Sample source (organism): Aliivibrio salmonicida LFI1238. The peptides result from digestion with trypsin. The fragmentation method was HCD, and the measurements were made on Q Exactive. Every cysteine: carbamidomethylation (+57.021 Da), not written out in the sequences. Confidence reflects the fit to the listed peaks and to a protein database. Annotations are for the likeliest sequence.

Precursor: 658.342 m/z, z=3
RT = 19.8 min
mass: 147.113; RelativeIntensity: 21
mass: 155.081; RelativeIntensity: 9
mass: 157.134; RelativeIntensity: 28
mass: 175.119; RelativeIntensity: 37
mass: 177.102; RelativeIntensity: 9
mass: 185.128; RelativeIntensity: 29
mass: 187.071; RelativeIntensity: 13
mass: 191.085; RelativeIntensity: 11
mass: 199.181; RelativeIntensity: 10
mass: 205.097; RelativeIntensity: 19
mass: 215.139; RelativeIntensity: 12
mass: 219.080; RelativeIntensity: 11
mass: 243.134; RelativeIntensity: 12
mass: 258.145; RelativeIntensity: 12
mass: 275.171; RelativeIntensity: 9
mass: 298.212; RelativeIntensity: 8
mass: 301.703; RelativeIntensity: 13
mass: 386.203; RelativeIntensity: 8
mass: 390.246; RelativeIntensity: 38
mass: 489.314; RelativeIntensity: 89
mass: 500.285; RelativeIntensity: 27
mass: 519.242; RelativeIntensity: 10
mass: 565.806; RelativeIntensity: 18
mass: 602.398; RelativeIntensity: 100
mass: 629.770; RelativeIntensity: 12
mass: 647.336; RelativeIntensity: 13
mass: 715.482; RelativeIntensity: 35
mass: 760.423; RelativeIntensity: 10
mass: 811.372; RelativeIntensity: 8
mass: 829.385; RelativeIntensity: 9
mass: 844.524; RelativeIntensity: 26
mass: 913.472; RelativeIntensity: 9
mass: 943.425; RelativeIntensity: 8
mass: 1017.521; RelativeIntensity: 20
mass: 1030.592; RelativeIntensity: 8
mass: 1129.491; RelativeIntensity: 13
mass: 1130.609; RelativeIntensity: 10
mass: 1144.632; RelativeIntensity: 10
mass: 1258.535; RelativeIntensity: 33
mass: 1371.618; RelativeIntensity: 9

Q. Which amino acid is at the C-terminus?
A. That is arginine (R).

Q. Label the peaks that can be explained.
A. 175.119 -> y1 | 390.246 -> y3 | 489.314 -> y4 | 602.398 -> y5 | 301.703 -> y5++ | 715.482 -> y6 | 844.524 -> y7 | 1030.592 -> y9 | 1144.632 -> y10 | 913.472 -> y17++ | 205.097 -> b2 | 829.385 -> b8 | 943.425 -> b9 | 1129.491 -> b11 | 1258.535 -> b12 | 629.770 -> b12++ | 1371.618 -> b13 | 811.372 -> b8-H2O | 177.102 -> a2 | 187.071 -> int(GE) | 215.139 -> int(EI-CO) | 243.134 -> int(EI)

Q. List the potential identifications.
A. FGEGTHTVNGEEIIVSKR (almost certain)
Further peaks fit a co-eluting peptide: ALIEQLKDEQK (2+), giving 147.113 -> y1 | 185.128 -> b2 | 275.171 -> y2 | 298.212 -> b3 | 519.242 -> y4 | 647.336 -> y5 | 760.423 -> y6 | 1017.521 -> y8 | 1130.609 -> y9